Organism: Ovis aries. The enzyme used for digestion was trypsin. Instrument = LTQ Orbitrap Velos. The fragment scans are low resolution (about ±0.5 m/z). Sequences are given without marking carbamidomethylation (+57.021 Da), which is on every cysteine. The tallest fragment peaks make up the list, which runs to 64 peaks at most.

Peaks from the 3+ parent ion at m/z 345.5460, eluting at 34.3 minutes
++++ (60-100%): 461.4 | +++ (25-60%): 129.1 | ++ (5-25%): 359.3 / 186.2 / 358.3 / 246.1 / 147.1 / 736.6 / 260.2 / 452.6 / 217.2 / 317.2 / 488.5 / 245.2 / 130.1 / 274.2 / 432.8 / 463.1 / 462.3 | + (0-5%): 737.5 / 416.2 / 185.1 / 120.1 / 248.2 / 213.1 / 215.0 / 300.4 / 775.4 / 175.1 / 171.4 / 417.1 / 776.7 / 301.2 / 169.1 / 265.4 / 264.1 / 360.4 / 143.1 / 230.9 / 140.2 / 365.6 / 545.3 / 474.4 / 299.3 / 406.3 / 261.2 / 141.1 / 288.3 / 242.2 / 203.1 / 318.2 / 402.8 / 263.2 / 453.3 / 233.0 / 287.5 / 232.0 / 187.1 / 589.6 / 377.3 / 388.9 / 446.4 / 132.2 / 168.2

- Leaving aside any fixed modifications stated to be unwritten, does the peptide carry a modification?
  No reportable modification.

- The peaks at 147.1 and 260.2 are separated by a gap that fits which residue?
  The match is leucine or isoleucine (L/I): gap 113.1, residue mass 113.1.

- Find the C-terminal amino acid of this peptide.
  Lysine (K)

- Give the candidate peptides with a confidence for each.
  IGKFTEVLK (confidence 99%)

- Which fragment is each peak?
  461.4 [y8^2], 129.1 [y1-18], 359.3 [y3], 147.1 [y1], 736.6 [y6], 260.2 [y2], 274.2 [b5^2], 432.8 [y7^2], 737.5 [y6 M+1], 120.1 [imm. F], 775.4 [b7], 360.4 [y3 M+1], 143.1 [a2], 299.3 [b3], 242.2 [y2-18], 446.4 [b4]

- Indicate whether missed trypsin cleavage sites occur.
  1 missed: after K3.

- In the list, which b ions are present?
  b3, b4, b5 and b7.

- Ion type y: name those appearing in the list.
  y1, y2, y3, y6, y7 and y8.

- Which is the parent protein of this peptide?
  Large ribosomal subunit protein uL13 (JEQ12_005552, A0A6P3TW05), residues 189 to 197; the same sequence is also encoded elsewhere (other genes: 1).